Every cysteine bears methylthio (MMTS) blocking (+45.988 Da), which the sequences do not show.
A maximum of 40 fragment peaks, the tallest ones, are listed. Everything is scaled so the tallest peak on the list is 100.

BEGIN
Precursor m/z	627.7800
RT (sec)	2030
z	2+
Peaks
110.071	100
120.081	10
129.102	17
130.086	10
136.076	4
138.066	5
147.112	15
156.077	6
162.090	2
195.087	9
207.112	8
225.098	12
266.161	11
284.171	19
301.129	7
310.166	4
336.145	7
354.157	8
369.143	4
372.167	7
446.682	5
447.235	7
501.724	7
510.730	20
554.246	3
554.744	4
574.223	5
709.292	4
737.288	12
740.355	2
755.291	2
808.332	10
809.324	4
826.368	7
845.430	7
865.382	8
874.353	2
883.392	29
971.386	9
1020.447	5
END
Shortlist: {"FSHGSYEYHK": 0.99}
Chemical formula: C58H75N15O17 | Theoretical neutral mass: 1253.5465 Da | Intensity explained: 82% | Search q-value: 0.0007 | Protein: Pyruvate kinase 1 (CDC19, P00549) | Taxon: Saccharomyces cerevisiae | Precursor neutral mass: 1253.545 Da | Order not shown by the fragments: S5-E7
Fragment ions: 110.07 (immonium H), 883.39 (y7), 510.73 (y8²⁺), 284.17 (y2), 129.10 (y1-H2O), 147.11 (y1), 225.10 (SH internal), 266.16 (y2-H2O), 120.08 (immonium F), 808.33 (b7), 130.09 (y1-NH3), 195.09 (HG internal), 971.39 (b8), 865.38 (y7-H2O), 354.16 (b3-H2O), 207.11 (a2), 447.24 (y3), 826.37 (y6), 372.17 (b3), 501.72 (y8-H2O²⁺), 301.13 (YH internal), 1020.45 (y8), 136.08 (immonium Y), 554.25 (y9²⁺)

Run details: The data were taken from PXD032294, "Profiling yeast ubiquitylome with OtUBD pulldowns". In terms of species, the sample is from Saccharomyces cerevisiae. Conditions of this sample: material: whole cell lysate, affinity pulldown eluate; medium: YPD; time: mid-exponential phase. The enzyme used for digestion was trypsin. The peptides were measured on Q Exactive.